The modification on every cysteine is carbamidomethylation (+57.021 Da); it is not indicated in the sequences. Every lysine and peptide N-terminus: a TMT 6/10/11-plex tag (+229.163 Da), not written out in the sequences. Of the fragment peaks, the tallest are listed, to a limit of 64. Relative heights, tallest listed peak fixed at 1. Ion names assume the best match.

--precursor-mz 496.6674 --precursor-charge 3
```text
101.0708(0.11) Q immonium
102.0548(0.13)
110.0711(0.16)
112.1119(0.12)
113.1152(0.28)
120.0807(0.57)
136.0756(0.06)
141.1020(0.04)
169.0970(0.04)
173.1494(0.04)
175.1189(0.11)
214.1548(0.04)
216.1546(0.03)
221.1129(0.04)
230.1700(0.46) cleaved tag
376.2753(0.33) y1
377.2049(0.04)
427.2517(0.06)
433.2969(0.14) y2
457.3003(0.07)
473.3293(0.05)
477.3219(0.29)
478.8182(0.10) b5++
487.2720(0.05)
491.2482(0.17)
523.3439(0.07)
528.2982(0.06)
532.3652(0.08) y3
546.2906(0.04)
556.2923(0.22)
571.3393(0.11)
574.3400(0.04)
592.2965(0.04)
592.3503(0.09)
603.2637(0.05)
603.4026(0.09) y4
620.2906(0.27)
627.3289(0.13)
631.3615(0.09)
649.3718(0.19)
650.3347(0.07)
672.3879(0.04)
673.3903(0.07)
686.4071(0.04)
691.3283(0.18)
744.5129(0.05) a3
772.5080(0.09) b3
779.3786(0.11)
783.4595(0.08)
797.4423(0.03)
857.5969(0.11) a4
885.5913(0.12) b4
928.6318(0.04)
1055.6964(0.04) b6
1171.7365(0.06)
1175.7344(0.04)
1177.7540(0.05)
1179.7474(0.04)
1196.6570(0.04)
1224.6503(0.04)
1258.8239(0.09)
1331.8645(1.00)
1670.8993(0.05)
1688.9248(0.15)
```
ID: GKQLAVGK (confidence 90%)
Modifications: only the fixed ones
Elemental formula: C59[13C]12H125N14[15N]3O16
Monoisotopic mass: 1486.9804 Da
Mass error: -0.0 ppm
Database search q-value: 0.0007
Protein's organism: Homo sapiens
Measured neutral mass: 1486.980 Da
Residues the ladder does not order: G1-Q3

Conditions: The sample analysed here came from Homo sapiens. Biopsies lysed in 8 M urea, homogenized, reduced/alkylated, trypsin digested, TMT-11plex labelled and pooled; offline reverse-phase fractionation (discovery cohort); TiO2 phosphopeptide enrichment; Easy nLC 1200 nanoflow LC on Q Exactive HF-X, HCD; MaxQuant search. Proteolysis was carried out with trypsin. Source instrument: Q Exactive HF-X. The software merged each recognised isotope cluster into one peak at charge 1.